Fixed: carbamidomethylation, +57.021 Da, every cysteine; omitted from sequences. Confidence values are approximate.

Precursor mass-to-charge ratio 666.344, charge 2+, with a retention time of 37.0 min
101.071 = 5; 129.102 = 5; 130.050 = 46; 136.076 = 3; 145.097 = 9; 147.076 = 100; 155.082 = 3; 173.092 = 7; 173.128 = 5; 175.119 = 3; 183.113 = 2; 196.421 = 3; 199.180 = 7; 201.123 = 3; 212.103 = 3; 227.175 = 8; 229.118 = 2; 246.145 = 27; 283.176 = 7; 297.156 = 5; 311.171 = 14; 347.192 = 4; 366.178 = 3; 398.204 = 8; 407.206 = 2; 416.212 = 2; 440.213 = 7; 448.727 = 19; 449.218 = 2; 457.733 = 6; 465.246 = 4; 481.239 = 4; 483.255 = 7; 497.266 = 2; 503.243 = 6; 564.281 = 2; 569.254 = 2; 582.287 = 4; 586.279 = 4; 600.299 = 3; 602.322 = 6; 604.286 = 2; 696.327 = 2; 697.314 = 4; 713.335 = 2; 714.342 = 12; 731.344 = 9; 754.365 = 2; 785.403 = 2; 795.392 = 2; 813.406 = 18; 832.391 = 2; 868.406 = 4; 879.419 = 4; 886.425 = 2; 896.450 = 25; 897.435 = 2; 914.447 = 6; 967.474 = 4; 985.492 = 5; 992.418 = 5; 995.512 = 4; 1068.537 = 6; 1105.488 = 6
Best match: TAPGGVSTTNVTVQ
Posterior probability: 90%
Mods: none
Intensity explained: 55%
Cleavages seen: 6 of 13
Protein match: Inorganic pyrophosphatase (SMACR_00229, A0A8S9A903)
Cleavage: one end was not made by the enzyme
Peak annotations: immonium Q (101.071), y1-NH3 (130.050), a2 (145.097), y1 (147.076), b2-H2O (155.082), b2 (173.092), internal VT-CO (173.128), internal VT-H2O (183.113), internal VT (201.123), internal PGG (212.103), y2-NH3 (229.118), y2 (246.145), internal PGGV (311.171), y3 (347.192), b5-H2O (366.178), internal PGGVS (398.204), internal TTNV (416.212), b6-H2O (465.246), b6 (483.255), b9-H2O (754.365), b10 (886.425), b11-H2O (967.474), b11 (985.492), b12-H2O (1068.537)

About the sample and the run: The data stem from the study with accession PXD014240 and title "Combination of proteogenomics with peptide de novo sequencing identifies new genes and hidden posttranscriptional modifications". Taxonomy: Sordaria macrospora. Experimental condition: strain: R19027 (wild type); genotype: wild type; genome: PRJNA391581; material: mycelium; time: 7 days; medium: BMM liquid medium; method: trypsin digestion, pH 8. Enzymatic digestion was performed using trypsin.